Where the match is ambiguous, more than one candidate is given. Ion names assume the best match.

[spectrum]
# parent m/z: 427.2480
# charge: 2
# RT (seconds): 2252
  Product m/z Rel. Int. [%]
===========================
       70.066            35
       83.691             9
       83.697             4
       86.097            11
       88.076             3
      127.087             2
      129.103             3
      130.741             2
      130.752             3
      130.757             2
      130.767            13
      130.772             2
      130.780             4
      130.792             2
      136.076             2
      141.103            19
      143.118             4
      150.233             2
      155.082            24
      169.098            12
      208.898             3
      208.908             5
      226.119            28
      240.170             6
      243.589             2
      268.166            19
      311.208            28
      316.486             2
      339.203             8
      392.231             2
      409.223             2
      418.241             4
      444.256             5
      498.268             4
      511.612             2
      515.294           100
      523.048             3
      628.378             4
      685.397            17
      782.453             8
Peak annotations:
418.241: y4
515.294: y5
628.378: y6
685.397: y7
782.453: y8
169.098: b2
226.119: b3
339.203: b4
498.268: y5-NH3
141.103: a2
311.208: a4
127.087: int(PG-CO)
155.082: int(PG)
268.166: int(PGL)
70.066: P immonium
86.097: L/I immonium
Candidate: APGLPTARA, probability 99%
Mods: none
Molecular formula: C37H64N12O11
Calculated mass: 852.4818 Da
Precursor mass error: -0.4 ppm
Matched intensity: 79%
Bond coverage: 5 of 8
From protein: Neudesin (NENF, Q9UMX5)
Organism: Homo sapiens
Measured neutral mass: 852.481 Da

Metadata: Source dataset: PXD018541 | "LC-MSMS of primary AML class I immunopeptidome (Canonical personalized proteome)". The specimen is from Homo sapiens. About 98 million thawed leukemic blasts were snap-frozen. MHC class I peptides were immunopurified and analysed by label-free LC-MS/MS on a Q Exactive HF, mostly in two technical replicates per sample. Conditions of this sample: material: leukemic blasts; clinical group: acute myeloid leukemia; extract: MHC class I peptides. There was no protease digestion in this experiment. Spectra from Q Exactive HF.